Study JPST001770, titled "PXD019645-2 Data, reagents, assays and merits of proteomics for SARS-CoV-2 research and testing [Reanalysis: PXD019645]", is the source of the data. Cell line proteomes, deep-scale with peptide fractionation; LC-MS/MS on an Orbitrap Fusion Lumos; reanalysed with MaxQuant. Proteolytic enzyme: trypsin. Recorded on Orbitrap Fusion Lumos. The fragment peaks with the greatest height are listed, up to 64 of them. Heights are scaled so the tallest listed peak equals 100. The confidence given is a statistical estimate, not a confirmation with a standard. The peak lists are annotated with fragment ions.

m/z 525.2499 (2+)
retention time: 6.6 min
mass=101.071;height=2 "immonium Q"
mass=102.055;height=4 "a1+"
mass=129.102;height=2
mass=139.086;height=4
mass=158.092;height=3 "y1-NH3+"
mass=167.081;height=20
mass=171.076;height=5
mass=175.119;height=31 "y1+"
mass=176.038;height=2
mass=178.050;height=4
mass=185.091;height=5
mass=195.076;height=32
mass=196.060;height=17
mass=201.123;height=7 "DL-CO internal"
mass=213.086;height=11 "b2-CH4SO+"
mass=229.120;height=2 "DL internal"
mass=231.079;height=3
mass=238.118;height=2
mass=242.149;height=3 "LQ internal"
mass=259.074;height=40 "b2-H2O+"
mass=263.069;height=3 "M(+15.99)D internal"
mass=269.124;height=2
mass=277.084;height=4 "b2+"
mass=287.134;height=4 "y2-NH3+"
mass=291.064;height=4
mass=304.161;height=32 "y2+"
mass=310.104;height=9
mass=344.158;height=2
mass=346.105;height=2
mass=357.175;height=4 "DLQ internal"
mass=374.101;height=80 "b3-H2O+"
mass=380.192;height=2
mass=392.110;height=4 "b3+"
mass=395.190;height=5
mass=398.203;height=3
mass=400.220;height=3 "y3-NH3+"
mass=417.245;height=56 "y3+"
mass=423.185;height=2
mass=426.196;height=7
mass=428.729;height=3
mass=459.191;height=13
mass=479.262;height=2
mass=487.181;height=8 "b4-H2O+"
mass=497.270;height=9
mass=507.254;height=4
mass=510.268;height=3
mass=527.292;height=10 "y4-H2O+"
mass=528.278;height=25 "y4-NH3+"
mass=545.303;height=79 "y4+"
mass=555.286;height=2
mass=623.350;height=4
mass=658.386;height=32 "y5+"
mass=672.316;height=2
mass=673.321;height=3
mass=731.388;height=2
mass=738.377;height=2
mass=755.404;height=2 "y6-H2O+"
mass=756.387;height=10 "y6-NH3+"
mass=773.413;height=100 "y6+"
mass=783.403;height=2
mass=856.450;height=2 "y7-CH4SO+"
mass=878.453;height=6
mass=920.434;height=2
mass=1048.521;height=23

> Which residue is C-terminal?
Arginine, i.e. R.

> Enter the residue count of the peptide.
8 amino acid residues.

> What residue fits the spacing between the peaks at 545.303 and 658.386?
The match is leucine or isoleucine (L/I): gap 113.083, residue mass 113.084.

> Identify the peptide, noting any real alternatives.
EM(+15.99)DLQIER (99%)

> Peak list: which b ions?
b2 and b3.

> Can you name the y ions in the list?
y1, y2, y3, y4, y5 and y6.